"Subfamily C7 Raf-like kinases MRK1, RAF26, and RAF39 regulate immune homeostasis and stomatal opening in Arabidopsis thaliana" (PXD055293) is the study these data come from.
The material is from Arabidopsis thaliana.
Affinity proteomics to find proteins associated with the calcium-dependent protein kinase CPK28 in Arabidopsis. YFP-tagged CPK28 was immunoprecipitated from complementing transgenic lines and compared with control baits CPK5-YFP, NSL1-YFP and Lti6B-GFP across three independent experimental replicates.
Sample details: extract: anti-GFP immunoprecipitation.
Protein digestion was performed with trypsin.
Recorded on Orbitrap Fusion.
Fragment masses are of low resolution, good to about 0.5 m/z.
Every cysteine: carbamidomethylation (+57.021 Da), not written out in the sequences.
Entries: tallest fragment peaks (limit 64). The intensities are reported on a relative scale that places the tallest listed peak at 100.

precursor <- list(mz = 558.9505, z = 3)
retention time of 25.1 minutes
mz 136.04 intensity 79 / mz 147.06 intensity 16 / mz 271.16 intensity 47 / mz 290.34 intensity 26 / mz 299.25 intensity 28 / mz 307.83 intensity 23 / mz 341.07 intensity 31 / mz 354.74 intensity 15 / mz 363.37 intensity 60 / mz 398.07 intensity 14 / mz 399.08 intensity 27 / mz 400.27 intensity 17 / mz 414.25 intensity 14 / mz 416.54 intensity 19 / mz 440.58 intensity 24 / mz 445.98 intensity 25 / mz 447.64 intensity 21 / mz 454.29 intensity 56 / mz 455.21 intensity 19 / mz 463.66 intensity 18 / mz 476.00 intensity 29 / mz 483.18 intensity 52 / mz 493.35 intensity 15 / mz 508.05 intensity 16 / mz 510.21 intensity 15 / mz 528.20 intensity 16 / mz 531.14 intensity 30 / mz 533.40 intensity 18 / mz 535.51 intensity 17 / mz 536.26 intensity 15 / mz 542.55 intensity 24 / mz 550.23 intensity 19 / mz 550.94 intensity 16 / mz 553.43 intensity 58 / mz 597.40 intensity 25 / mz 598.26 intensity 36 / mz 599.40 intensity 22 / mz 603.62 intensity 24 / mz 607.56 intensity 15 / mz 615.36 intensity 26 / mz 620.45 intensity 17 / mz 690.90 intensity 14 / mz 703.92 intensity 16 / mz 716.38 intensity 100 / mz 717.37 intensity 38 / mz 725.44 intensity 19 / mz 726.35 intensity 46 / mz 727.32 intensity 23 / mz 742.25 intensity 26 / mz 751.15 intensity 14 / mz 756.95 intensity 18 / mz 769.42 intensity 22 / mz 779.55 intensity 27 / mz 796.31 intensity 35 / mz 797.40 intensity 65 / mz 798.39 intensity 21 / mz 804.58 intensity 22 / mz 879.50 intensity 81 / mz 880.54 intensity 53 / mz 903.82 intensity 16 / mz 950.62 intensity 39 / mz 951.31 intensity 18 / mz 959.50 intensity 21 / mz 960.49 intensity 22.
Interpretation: RNPDNQAYYVLGHK
Match confidence: very strong, 99%
PTMs: none; Calculated monoisotopic mass: 1673.8274 Da; Mass error: +1.4 ppm; Observed mass: 1673.830 Da; Order not shown by the fragments: R1-N2, P3-D4, G12-H13
What each peak is:
147.06	y1
341.07	y3
454.29	y4
553.43	y5
716.38	y6
879.50	y7
440.58	y7(2+)
950.62	y8
476.00	y8(2+)
271.16	b2
483.18	b4
299.25	b5(2+)
725.44	b6
363.37	b6(2+)
796.31	b7
399.08	b7(2+)
959.50	b8
136.04	Imm-Y
455.21	y4 isotope
717.37	y6 isotope
880.54	y7 isotope